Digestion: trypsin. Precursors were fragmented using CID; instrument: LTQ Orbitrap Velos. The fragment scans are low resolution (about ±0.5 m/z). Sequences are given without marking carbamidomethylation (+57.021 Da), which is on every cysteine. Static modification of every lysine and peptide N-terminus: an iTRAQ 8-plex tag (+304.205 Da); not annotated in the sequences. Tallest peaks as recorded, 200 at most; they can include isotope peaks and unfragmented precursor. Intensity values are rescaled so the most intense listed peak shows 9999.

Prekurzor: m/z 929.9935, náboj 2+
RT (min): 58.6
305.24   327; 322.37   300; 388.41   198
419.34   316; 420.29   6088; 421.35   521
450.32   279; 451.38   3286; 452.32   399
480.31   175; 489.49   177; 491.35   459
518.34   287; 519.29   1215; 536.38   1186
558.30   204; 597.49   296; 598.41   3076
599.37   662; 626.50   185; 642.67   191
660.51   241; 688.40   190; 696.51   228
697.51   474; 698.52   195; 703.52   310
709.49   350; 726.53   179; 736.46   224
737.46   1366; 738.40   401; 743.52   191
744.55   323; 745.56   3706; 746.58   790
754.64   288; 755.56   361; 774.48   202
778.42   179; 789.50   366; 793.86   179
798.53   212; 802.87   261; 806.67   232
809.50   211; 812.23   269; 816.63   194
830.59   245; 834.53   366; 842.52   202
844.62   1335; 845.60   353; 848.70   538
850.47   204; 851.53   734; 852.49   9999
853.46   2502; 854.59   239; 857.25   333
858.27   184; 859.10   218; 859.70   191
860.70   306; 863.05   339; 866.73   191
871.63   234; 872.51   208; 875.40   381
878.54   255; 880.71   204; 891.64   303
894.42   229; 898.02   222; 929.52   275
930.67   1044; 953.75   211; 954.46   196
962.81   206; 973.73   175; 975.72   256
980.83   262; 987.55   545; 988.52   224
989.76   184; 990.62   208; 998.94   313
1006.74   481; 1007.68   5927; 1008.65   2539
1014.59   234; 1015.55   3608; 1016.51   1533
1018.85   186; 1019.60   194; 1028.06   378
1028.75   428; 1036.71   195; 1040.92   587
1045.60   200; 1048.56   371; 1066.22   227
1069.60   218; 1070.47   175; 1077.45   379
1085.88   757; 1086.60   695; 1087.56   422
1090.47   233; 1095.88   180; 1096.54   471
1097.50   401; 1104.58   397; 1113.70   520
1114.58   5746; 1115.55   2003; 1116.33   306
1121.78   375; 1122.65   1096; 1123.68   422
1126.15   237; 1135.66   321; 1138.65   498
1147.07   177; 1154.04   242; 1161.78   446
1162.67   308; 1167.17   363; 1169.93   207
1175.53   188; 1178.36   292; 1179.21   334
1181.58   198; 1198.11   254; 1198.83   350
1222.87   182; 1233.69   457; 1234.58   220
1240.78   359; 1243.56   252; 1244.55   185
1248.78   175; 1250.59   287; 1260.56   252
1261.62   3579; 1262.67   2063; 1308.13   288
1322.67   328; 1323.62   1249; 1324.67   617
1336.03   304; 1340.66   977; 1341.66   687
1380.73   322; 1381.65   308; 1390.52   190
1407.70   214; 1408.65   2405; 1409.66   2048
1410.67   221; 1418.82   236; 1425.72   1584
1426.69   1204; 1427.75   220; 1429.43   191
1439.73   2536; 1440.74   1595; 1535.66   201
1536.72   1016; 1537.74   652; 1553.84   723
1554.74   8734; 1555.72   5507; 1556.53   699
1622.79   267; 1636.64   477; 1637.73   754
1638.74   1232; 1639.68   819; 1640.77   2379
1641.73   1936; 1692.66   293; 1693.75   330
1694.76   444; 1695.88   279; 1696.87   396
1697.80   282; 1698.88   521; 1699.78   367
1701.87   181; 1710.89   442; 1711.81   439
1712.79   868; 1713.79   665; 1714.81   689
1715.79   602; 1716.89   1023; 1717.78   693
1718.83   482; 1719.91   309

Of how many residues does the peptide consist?
Length: 9 residues.

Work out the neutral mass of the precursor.
M = (m/z − 1.00728) × 2 = 1857.972 Da.

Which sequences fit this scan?
DVW(+31.99)DYVFFK (prob. 90%)

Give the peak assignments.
[(420.29, "b1"), (421.35, "b1+i"), (451.38, "y1"), (452.32, "y1+i"), (491.35, "a2"), (519.29, "b2"), (598.41, "y2"), (599.37, "y2+i"), (709.49, "a3"), (737.46, "b3"), (738.40, "b3+i"), (745.56, "y3"), (746.58, "y3+i"), (834.53, "b4-18"), (844.62, "y4"), (845.60, "y4+i"), (852.49, "b4"), (853.46, "b4+i"), (990.62, "y5-17"), (1007.68, "y5"), (1008.65, "y5+i"), (1015.55, "b5"), (1016.51, "b5+i"), (1096.54, "b6-18"), (1097.50, "b6-18+i"), (1114.58, "b6"), (1115.55, "b6+i"), (1122.65, "y6"), (1123.68, "y6+i"), (1261.62, "b7"), (1262.67, "b7+i"), (1323.62, "y7-17"), (1324.67, "y7-17+i"), (1340.66, "y7"), (1341.66, "y7+i"), (1408.65, "b8"), (1409.66, "b8+i"), (1439.73, "y8"), (1440.74, "y8+i")]

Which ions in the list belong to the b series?
b1, b2, b3, b4, b5, b6, b7 and b8.

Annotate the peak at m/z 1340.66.
m/z 1340.66 is y7: the last 7 residues (WDYVFFK), charge 1+.

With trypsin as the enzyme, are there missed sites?
Count: 0.